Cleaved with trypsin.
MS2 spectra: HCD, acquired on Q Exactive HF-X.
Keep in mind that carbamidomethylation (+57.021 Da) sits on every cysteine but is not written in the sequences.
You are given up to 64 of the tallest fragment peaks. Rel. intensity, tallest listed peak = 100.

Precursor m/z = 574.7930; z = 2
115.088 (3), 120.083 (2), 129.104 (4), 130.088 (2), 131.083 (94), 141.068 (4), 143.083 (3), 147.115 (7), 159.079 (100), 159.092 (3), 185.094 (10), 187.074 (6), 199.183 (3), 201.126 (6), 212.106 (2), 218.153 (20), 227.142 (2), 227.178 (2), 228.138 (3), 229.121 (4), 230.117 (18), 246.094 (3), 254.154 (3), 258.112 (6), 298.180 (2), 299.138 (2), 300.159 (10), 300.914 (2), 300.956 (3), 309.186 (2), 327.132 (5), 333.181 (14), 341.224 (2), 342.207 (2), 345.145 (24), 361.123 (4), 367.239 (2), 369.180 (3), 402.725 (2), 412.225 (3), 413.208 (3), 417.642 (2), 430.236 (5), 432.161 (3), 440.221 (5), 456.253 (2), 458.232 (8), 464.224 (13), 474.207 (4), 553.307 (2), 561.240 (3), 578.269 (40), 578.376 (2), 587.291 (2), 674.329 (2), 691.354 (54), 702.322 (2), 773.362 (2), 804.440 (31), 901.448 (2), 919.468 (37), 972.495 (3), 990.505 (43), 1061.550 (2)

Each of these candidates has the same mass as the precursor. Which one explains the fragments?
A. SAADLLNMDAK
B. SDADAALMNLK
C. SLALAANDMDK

Chosen: A (SAADLLNMDAK). How many b and y ions match? 15 for A, 2 for B and 3 for C.

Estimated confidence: 0.99
What each peak is: {"b2": 159.079, "a2": 131.083, "y6": 691.354, "y9": 990.505, "y5": 578.269, "y8": 919.468, "y7": 804.440, "b4": 345.145, "y2": 218.153, "b3": 230.117, "y3": 333.181, "y4": 464.224, "internal ADL": 300.159, "b5": 458.232, "y1": 147.115, "internal AD": 187.074, "internal AAD": 258.112, "y2-NH3": 201.126, "a5": 430.236, "b5-H2O": 440.221, "b4-H2O": 327.132, "internal LNMD": 474.207, "internal NMD": 361.123, "y1-H2O": 129.104, "internal DL": 229.121, "b2-H2O": 141.068, "internal NM": 246.094, "internal LN": 228.138, "internal LL-CO": 199.183, "y5-NH3": 561.240, "internal NMDA": 432.161, "internal AA-CO": 115.088, "internal AA": 143.083, "y9-H2O": 972.495, "y1-NH3": 130.088, "internal LLN": 341.224, "internal LL": 227.178, "b3-H2O": 212.106, "y10": 1061.550, "y6-NH3": 674.329, "y7++": 402.725, "b6-H2O": 553.307, "internal DLL": 342.207, "internal DLLN": 456.253}